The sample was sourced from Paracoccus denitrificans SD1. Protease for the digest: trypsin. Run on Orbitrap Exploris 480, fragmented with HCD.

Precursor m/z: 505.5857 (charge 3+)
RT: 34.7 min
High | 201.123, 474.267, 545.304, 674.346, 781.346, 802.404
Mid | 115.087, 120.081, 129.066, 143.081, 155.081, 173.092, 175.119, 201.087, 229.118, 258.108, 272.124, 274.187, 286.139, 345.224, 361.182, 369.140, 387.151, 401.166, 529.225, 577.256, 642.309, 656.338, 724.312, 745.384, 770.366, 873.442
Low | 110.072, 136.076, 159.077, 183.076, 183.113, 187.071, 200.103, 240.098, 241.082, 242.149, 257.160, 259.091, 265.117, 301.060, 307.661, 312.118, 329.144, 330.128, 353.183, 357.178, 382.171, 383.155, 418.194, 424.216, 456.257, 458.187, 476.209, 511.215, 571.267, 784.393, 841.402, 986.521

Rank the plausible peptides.
AAEEQIAGAEAEAVR - 0.99

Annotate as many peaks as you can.
y5	545.30
y8	802.40
y4	474.27
y6	674.35
y1	175.12
y3	345.22
b5	529.23
y9	873.44
internal AE	201.09
b2	143.08
b6	642.31
a2	115.09
internal AG	129.07
y2	274.19
internal EQ	258.11
b3	272.12
internal EEQ-H2O	369.14
internal AE-CO	173.09
y7	745.38
b4	401.17
internal EEQ	387.15
y6-H2O	656.34
b8	770.37
internal AEEQ	458.19
internal EE-H2O	241.08
internal AGAE	329.14
y8-H2O	784.39
b4-H2O	383.16
internal AGA	200.10
y4-H2O	456.26
internal AE-H2O	183.08
internal AEE	330.13
internal EE	259.09
internal AEE-H2O	312.12
y10	986.52
internal EQ-H2O	240.10
y2-NH3	257.16
b5-H2O	511.22
b9	841.40
internal QI	242.15
Probably co-isolated: DLGFTDADR, charge 2, m/z 505.23; its peaks: b2 229.12, b3 286.14, y3 361.18, y4 476.21, y5 577.26, y7 781.35